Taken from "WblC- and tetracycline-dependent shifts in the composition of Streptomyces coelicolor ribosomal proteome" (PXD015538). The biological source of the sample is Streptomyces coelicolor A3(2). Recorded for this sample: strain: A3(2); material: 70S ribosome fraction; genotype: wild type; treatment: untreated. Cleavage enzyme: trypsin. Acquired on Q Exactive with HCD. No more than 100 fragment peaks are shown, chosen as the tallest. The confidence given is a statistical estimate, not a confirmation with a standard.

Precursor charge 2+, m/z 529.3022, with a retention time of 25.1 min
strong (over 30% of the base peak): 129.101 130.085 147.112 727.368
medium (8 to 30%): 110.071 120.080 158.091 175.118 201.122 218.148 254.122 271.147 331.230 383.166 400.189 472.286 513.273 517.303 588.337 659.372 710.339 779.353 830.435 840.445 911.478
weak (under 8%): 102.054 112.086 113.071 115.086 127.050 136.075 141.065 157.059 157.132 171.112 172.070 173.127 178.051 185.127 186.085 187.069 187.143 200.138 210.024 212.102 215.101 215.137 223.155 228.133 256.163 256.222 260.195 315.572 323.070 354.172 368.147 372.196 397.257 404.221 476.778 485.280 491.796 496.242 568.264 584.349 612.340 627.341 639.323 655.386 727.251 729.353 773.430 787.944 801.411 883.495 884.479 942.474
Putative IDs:
1. NREIVDLAK: 99%
Modifications: none
Molecular formula: C45H80N14O15
Protein match: Penicillin-binding protein (SCO5039, Q9FBN9)
Residues: 42-50
Organism: Streptomyces coelicolor
Observed mass: 1056.590 Da
Residues whose order the peaks leave open: none
Assigned peaks: 102.054: E immonium, 112.086: R-NH3 immonium, 129.101: y1-H2O, 130.085: y1-NH3, 147.112: y1, 157.132: int(LA-CO), 185.127: int(LA), 200.138: y2-H2O, 201.122: y2-NH3, 215.101: int(VD), 218.148: y2, 254.122: b2-NH3, 271.147: b2, 331.230: y3, 372.196: a3, 383.166: b3-NH3, 400.189: b3, 472.286: y8 2+, 485.280: a4, 496.242: b4-NH3, 513.273: b4, 584.349: a5, 612.340: b5, 710.339: b6-NH3, 727.368: b6, 840.445: b7, 883.495: a8, 911.478: b8